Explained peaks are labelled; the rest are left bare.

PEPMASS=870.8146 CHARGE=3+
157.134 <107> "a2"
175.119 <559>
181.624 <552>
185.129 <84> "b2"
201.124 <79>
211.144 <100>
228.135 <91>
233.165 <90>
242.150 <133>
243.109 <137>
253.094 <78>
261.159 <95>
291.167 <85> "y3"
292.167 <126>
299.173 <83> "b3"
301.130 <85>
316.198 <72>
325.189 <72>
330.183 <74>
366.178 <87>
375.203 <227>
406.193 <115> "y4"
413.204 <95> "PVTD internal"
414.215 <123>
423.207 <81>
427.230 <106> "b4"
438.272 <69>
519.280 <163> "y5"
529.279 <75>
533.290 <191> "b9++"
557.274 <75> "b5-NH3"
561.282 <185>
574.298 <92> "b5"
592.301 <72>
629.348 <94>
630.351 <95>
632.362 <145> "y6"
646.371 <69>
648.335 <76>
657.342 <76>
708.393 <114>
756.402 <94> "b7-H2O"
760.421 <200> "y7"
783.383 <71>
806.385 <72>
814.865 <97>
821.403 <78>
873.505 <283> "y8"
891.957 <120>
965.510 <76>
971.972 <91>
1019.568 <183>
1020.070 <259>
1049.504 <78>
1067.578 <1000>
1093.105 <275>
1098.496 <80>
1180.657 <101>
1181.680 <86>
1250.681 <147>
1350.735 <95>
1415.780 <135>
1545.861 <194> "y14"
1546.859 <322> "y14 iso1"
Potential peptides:
#1 LANQFSIYKPVTDLFLQLLDSGK - 99%
Modified residues: none
Calculated monoisotopic mass: 2609.4105 Da
Mass error: +4.4 ppm
Share of listed intensity explained: 26%
Bond coverage: 11 of 22
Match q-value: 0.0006
Taxon: Cricetulus griseus
Residues whose order the peaks leave open: L1-A2, S6-K9, P10-F15, S21-K23

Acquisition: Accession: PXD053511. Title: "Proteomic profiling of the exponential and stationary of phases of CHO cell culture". Sample source (organism): Cricetulus griseus. The sample: strain: CHO-K1GS (non-antibody producing); material: cell pellet; medium: CD FortiCHO with 4 mM L-glutamine; treatment: cycloheximide before harvest; dose: 100 µg/ml for 5 min; time: 96 h (exponential phase). Cleavage enzyme: trypsin. Instrument: Orbitrap Eclipse (fragmentation by HCD).